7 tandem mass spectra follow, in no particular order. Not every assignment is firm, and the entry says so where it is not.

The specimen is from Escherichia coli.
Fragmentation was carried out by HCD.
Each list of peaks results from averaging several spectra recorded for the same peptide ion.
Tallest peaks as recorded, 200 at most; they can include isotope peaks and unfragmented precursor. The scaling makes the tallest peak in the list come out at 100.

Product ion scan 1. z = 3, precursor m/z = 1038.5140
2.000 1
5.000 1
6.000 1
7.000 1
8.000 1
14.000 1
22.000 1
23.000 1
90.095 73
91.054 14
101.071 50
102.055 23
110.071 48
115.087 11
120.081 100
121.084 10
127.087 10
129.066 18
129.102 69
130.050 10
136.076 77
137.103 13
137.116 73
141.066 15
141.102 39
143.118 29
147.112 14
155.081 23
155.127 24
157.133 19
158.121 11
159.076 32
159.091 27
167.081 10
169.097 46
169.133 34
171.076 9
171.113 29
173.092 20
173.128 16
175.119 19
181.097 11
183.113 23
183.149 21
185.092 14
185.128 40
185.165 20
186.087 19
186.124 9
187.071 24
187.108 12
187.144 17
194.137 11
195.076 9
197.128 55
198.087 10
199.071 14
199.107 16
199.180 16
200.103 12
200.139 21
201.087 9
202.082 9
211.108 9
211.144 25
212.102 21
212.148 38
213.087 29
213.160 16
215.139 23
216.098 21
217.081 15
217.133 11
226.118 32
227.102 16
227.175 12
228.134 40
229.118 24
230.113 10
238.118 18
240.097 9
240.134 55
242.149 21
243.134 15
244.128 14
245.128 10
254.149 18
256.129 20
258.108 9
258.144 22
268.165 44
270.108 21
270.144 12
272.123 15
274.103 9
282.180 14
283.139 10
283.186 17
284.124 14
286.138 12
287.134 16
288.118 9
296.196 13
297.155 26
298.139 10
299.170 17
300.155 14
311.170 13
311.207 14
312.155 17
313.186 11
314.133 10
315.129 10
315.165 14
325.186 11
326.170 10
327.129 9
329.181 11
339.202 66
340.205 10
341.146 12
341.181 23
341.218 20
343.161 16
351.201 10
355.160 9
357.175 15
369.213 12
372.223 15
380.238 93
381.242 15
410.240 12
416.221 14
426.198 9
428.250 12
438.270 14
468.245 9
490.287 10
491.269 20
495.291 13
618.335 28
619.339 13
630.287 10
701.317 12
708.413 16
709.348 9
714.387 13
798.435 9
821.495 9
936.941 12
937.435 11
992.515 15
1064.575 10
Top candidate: IADGVTETEVLLPDGASEHDYSLRPSDVK
Estimated confidence: 60%
Competing matches: none of these (confidence 40%)
Matched peaks: y1 +K = 147.11 | y6(2+) = 351.20 | y9 +YSL = 1064.58 | y17(2+) = 936.94 | b2 +IA = 185.13 | b3 +D = 300.16 | b4 +G = 357.18 | y1-18 = 129.10 | a2 = 157.13 | a4 = 329.18 | imm. E = 102.06 | imm. H = 110.07 | imm. Y = 136.08 | y17(2+) 13C = 937.44

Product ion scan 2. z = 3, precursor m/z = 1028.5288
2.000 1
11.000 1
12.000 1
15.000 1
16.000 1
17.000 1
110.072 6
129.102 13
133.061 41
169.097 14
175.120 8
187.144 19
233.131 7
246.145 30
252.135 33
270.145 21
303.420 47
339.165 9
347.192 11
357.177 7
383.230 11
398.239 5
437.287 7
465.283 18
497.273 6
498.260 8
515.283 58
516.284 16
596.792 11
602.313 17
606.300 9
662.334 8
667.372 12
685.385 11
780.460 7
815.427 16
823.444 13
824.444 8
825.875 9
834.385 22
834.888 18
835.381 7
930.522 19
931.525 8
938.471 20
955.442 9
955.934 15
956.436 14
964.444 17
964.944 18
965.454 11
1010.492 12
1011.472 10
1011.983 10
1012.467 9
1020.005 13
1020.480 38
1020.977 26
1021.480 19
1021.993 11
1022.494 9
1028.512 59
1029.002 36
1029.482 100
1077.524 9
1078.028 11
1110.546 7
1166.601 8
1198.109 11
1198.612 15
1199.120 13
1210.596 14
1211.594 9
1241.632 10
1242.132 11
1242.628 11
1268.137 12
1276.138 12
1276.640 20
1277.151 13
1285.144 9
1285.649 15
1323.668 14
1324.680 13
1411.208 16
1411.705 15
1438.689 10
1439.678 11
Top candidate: IITHPNFN(deam)GNTLDNDIM(ox)LIKLSSPATLN
Estimated confidence: 90%
Competing matches: IITHPNFNGN(deam)TLDNDIM(ox)LIKLSSPATLN (confidence 5%)
Stretches of unproven order: I1-H4, P5-F7, G9-T11, N14-D15, I16-M17, K20-L21, P24-A25
Matched peaks for the first candidate: y1 +N = 133.06 | y2 +L = 246.15 | y3 +T = 347.19 | y5 +PA = 515.28 | y6 +S = 602.31 | y9 +KLS = 930.52 | b4 = 465.28 | b7 +PNF = 823.44 | b8 +N(deam) = 938.47 | b11 +GNT = 1210.60 | b12 +L = 1323.67 | b12(2+) = 662.33 | b13 +D = 1438.69 | b15(2+) +ND = 834.39 | b17(2+) +IM(ox) = 964.44 | b19(2+) +LI = 1077.52 | b21(2+) +KL = 1198.11 | b22(2+) +S = 1241.63 | b23(2+) +S = 1285.14 | y5-18 = 497.27 | b11-18(2+) = 596.79 | b15-17(2+) = 825.88 | b17-18(2+) = 955.44 | b17-17(2+) = 955.93 | b23-18(2+) = 1276.14 | b26-17(2+) = 1411.21 | a4 = 437.29 | internal-PA = 169.10 | internal-PAT-18 = 252.14 | internal-PAT = 270.15 | internal-SPAT = 357.18 | internal-PATL = 383.23 | imm. H = 110.07 | y5 13C = 516.28 | b7 13C = 824.44 | b15(2+) 13C = 834.89 | b15(2+) 13C2 = 835.38 | y9 13C = 931.53 | b17-17(2+) 13C = 956.44 | b17(2+) 13C = 964.94 | b17(2+) 13C2 = 965.45 | b19(2+) 13C = 1078.03 | b21(2+) 13C = 1198.61 | b21(2+) 13C2 = 1199.12 | b11 13C = 1211.59 | b22(2+) 13C = 1242.13 | b22(2+) 13C2 = 1242.63 | b23-18(2+) 13C = 1276.64 | b23-18(2+) 13C2 = 1277.15 | b23(2+) 13C = 1285.65 | b12 13C = 1324.68 | b26-17(2+) 13C = 1411.71 | b13 13C = 1439.68

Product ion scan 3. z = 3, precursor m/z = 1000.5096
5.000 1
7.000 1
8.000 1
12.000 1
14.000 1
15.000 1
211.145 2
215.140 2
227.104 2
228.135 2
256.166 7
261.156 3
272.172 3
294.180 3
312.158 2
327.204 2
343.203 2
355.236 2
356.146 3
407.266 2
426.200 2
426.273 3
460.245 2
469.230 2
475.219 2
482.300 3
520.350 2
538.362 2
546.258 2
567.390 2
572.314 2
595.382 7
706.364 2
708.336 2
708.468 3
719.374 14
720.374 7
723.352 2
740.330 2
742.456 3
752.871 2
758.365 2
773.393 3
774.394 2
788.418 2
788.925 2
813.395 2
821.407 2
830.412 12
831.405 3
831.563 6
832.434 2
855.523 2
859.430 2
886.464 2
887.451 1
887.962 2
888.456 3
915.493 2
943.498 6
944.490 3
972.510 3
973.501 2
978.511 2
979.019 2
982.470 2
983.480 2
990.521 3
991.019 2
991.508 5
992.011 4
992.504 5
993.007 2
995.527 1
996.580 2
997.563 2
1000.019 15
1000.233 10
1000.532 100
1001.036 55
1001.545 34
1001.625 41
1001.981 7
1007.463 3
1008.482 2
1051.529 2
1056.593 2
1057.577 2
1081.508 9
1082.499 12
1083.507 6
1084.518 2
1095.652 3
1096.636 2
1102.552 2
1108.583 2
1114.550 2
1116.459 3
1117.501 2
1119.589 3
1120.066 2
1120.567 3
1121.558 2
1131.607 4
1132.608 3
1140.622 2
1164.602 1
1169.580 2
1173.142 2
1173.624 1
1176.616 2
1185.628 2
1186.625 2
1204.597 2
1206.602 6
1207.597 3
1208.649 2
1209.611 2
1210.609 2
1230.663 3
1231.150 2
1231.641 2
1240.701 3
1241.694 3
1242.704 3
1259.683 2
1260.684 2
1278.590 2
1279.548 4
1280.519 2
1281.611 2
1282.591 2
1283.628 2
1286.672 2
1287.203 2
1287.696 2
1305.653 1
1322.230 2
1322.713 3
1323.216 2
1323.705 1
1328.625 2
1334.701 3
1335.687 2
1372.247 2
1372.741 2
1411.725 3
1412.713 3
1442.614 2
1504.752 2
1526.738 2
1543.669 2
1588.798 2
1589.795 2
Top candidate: ISTWLELM(ox)KADGINPEELLGNSSAAAPR
Estimated confidence: 90%
Competing matches: nothing close
Protein's organism: Escherichia coli
Stretches of unproven order: I1-M8, K9-N14, P15-E16, N21-S22, S23-A25, P27-R28
Matched peaks: y2 +PR = 272.17 | y3 +A = 343.20 | y6 +SAA = 572.31 | y8 +NS = 773.39 | y9 +G = 830.41 | y10 +L = 943.50 | y11 +L = 1056.59 | y12 +E = 1185.63 | y14 +PE = 1411.73 | y14(2+) = 706.36 | b8 = 990.52 | b14 = 1588.80 | y9-17 = 813.40 | b11-18 = 1286.67 | y8 13C = 774.39 | y9 13C = 831.41 | y10 13C = 944.49 | y12 13C = 1186.63 | b11-18 13C = 1287.70 | y14 13C = 1412.71 | b14 13C = 1589.80

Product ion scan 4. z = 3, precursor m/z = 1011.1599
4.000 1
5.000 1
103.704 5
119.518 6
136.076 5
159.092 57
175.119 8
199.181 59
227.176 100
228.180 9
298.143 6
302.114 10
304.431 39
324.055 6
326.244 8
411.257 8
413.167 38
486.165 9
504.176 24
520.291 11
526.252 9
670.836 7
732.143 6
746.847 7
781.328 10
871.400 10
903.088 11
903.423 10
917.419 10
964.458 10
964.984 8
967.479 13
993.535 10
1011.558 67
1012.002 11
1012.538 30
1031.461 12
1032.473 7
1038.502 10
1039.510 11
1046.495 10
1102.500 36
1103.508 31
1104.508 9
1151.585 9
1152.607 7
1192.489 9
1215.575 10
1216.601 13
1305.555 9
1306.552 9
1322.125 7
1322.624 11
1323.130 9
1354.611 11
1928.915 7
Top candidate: IIVPGM(ox)SDIYPAEDLWLANNSM(ox)GSHLR
Estimated confidence: 90%
Competing matches: nothing close
Protein's organism: Escherichia coli
Stretches of unproven order: P4-W16, N20-L26
Matched peaks: y1 +R = 175.12 | y8 = 917.42 | y9 +N = 1031.46 | y10 +A = 1102.50 | y11 +L = 1215.58 | b2 +II = 227.18 | b3 +V = 326.24 | y9-64 = 967.48 | y10-64 = 1038.50 | y11-64 = 1151.59 | y15-17(2+) = 871.40 | a2 = 199.18 | internal-PAE = 298.14 | internal-PGM(ox) = 302.11 | internal-PAED = 413.17 | internal-PGM(ox)SD = 504.18 | internal-PAEDL = 526.25 | imm. Y = 136.08 | imm. W = 159.09 | b2 13C = 228.18 | y9 13C = 1032.47 | y10-64 13C = 1039.51 | y10 13C = 1103.51 | y10 13C2 = 1104.51 | y11-64 13C = 1152.61

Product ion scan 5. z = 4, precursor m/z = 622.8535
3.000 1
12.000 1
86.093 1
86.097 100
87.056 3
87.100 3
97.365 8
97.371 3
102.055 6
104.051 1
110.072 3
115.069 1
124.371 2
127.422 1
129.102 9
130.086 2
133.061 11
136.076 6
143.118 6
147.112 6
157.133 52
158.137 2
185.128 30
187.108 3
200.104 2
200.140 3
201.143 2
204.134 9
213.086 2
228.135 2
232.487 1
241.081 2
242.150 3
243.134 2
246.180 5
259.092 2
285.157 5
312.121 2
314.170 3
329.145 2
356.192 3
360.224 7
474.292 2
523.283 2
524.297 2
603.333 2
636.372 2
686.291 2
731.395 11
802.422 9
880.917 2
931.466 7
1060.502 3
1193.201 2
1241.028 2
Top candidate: IAGIN(deam)IPDHKHAVIALTSIYGVGK
Estimated confidence: 90%
Competing matches: nothing close
Protein's organism: Escherichia coli
Stretches of unproven order: I1-A2, I4-S18, G21-V22
Matched peaks: y1 +K = 147.11 | y2 +G = 204.13 | y4 +GV = 360.22 | y5 +Y = 523.28 | y6 +I = 636.37 | b2 +IA = 185.13 | b3 +G = 242.15 | y1-18 = 129.10 | y1-17 = 130.09 | y2-17 = 187.11 | a2 = 157.13 | internal-PD = 213.09 | imm. L/I = 86.10 | imm. H = 110.07 | imm. Y = 136.08 | imm. L/I 13C = 87.10 | a2 13C = 158.14

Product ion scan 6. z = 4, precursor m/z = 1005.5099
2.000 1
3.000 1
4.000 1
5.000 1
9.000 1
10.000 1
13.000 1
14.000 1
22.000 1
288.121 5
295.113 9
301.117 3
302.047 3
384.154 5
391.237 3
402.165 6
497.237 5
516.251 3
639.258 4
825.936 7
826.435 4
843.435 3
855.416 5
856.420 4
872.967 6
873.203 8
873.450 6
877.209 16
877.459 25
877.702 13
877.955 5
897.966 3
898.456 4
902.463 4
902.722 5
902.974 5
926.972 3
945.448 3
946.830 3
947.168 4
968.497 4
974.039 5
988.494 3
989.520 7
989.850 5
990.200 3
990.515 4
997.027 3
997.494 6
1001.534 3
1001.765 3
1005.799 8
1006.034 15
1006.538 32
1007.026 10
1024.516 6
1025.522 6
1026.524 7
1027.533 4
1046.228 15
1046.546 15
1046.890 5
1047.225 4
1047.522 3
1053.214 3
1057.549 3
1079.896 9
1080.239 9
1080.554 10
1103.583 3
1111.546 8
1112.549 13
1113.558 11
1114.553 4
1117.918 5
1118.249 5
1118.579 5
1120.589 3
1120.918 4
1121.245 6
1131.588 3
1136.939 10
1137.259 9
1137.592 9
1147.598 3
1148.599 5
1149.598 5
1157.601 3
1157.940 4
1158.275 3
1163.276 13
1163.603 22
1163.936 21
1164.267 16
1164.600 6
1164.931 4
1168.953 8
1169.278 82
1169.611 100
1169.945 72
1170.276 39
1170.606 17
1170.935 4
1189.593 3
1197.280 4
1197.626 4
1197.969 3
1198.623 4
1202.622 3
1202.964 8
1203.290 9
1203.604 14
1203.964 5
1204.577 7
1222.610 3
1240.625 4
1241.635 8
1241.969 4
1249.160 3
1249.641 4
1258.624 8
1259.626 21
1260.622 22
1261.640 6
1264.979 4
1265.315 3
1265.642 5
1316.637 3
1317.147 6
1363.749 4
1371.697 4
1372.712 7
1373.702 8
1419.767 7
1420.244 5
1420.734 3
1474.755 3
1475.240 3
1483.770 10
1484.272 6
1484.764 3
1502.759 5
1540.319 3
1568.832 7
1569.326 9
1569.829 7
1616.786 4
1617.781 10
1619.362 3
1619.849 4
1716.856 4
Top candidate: IN(deam)VDAPGNTGLQN(deam)NLALLLFSSDRRDEGFAVLEQMAK
Estimated confidence: 30%
Competing matches: IN(deam)VDAPGNTGLQNN(deam)LALLLFSSDRRDEGFAVLEQMAK (confidence 30%); INVDAPGN(deam)TGLQN(deam)NLALLLFSSDRRDEGFAVLEQMAK (confidence 10%); INVDAPGN(deam)TGLQNN(deam)LALLLFSSDRRDEGFAVLEQMAK (confidence 10%); none of these (confidence 20%)
Matched peaks for the first candidate: y11 = 1222.61 | y25(2+) = 1419.77 | y25(3+) = 946.83 | y26(2+) +Q = 1483.77 | y26(3+) = 989.52 | y27(2+) +L = 1540.32 | y28(2+) +G = 1568.83 | y28(3+) = 1046.23 | y29(2+) +T = 1619.36 | y29(3+) = 1079.90 | y30(3+) +N = 1117.92 | y31(3+) +G = 1136.94 | y32(3+) +P = 1169.28 | y20-18(2+) = 1147.60 | y26-18(2+) = 1474.76 | b5-17 = 497.24 | y25(3+) 13C = 947.17 | y26(3+) 13C = 989.85 | y26(3+) 13C2 = 990.20 | y28(3+) 13C = 1046.55 | y28(3+) 13C2 = 1046.89 | y28(3+) 13C3 = 1047.23 | y29(3+) 13C = 1080.24 | y30(3+) 13C = 1118.25 | y30(3+) 13C2 = 1118.58 | y31(3+) 13C = 1137.26 | y31(3+) 13C2 = 1137.59 | y32(3+) 13C = 1169.61 | y32(3+) 13C2 = 1169.95 | y32(3+) 13C3 = 1170.28 | y26-18(2+) 13C = 1475.24 | y26(2+) 13C = 1484.27 | y26(2+) 13C2 = 1484.76 | y28(2+) 13C = 1569.33 | y28(2+) 13C2 = 1569.83 | y29(2+) 13C = 1619.85

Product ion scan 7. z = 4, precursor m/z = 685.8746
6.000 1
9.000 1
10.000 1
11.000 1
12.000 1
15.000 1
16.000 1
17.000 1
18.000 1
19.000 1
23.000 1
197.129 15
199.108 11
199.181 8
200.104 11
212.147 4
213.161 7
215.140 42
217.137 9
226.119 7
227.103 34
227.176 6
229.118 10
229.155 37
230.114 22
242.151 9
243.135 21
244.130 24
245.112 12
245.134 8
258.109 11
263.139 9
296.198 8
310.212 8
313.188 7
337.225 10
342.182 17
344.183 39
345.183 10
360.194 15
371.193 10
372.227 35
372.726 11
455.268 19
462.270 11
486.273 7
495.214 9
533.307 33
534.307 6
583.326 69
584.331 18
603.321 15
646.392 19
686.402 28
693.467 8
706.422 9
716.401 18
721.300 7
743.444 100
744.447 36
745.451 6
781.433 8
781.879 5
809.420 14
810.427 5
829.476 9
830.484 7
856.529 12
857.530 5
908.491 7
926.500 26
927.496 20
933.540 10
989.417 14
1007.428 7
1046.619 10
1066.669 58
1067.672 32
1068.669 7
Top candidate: IEAYDEAQSILAQELPILPLASSLR
Estimated confidence: 90%
Competing matches: nothing close
Protein's organism: Escherichia coli
Stretches of unproven order: I1-E2, A3-S9, I10-L15, P16-I17, S22-R25
Matched peaks: y4 = 462.27 | y5 +A = 533.31 | y6 +L = 646.39 | y7 +P = 743.44 | y7(2+) = 372.23 | y8 +L = 856.53 | y10 +PI = 1066.67 | b2 +IE = 243.14 | b9 = 1007.43 | b9-18 = 989.42 | a2 = 215.14 | internal-LAQ = 313.19 | internal-QEL = 371.19 | y7(2+) 13C = 372.73 | y5 13C = 534.31 | y7 13C = 744.45 | y7 13C2 = 745.45 | y8 13C = 857.53 | y10 13C = 1067.67 | y10 13C2 = 1068.67